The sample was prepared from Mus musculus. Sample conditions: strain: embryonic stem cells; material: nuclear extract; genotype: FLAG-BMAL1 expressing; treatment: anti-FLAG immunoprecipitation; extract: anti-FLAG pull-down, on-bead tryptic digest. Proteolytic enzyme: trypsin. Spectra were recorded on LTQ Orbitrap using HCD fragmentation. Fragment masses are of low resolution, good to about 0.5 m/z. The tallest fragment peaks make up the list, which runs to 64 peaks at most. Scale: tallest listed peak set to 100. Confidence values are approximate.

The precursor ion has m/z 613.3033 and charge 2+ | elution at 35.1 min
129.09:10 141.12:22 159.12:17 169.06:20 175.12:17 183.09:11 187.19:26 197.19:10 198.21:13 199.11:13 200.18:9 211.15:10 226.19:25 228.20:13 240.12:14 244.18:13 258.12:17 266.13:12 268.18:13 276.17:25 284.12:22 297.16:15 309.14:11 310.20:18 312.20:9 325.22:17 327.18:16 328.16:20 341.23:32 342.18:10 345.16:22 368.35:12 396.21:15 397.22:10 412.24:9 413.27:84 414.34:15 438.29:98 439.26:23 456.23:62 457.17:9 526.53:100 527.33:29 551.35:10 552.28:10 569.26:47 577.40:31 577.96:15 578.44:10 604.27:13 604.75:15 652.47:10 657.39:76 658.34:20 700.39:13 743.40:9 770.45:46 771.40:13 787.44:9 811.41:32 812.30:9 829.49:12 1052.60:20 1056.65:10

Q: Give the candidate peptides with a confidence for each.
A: [-17.0265]-QSEQLMIHTR
Posterior probability: 99%

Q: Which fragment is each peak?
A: {"y1+": 175.12, "y2+": 276.17, "y3+": 413.27, "y5+": 657.39, "y6+": 770.45, "b2+": 199.11, "b3+": 328.16, "b4+": 456.23, "b5+": 569.26, "b6+": 700.39, "y3-NH3+": 396.21, "b3-H2O+": 310.20, "b4-H2O+": 438.29, "b5-H2O+": 551.35, "b5-NH3+": 552.28, "b9++ or y4+": 526.53, "precursor-H2O++": 604.27, "y3+ 13C": 414.34, "b4+ 13C": 457.17, "y5+ 13C": 658.34, "y6+ 13C": 771.40}